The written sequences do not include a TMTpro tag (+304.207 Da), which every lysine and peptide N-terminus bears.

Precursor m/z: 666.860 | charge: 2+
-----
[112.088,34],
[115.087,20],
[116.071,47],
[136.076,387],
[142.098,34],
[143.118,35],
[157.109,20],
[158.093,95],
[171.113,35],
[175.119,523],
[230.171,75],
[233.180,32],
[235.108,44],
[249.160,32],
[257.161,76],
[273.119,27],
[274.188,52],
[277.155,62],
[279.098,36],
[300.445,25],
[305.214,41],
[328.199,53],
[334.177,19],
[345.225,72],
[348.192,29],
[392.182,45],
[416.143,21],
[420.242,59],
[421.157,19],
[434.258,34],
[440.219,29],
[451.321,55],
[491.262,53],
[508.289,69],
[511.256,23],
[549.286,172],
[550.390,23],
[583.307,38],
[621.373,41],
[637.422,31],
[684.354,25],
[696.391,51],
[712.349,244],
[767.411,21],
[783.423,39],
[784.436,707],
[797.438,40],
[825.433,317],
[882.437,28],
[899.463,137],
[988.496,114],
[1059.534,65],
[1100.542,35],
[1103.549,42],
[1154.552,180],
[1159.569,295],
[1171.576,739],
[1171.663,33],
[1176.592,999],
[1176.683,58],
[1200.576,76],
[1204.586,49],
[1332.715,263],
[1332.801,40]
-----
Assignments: y6 at 784.436 | y1 at 175.119 | immonium Y at 136.076 | b4 at 825.433 | p at 1332.715 | b3 at 712.349 | b2 at 549.286 | y7 at 899.463 | b5 at 988.496 | y1-17 at 158.093 | y2-17 at 257.161 | y3 at 345.225 | y4 at 508.289 | b6 at 1059.534 | internal YL at 277.155 | y4-17 at 491.262 | y3-17 at 328.199 | y2 at 274.188 | internal DYL at 392.182 | internal YA at 235.108 | tag ion at 305.214 | y5 at 621.373 | a4 at 797.438 | internal DY at 279.098 | internal AV at 171.113 | internal AV-28 at 143.118 | immonium R-17 at 112.088 | b1 at 434.258 | internal YL-28 at 249.160 | internal LYA at 348.192 | internal YLY at 440.219 | y7-17 at 882.437 | a3 at 684.354 | internal YLYA at 511.256 | y6-17 at 767.411 | y1-18 at 157.109 | internal YAV at 334.177
Best match: EDYLYAVR (high)
Molecular formula: C55[13C]7H94N12[15N]2O18
Calculated monoisotopic mass: 1331.7046 Da
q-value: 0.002
Residues whose order the peaks leave open: none

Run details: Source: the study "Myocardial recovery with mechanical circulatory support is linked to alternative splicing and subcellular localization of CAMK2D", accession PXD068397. Organism(s): Homo sapiens. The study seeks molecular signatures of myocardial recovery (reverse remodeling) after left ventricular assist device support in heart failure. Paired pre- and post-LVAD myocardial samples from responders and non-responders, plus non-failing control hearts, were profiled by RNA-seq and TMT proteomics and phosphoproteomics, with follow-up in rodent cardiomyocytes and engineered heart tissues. Proteolysis: trypsin. The peptides were measured on Q Exactive HF-X. Multiply charged fragments may be listed at their singly charged m/z, since the data were charge-deconvoluted.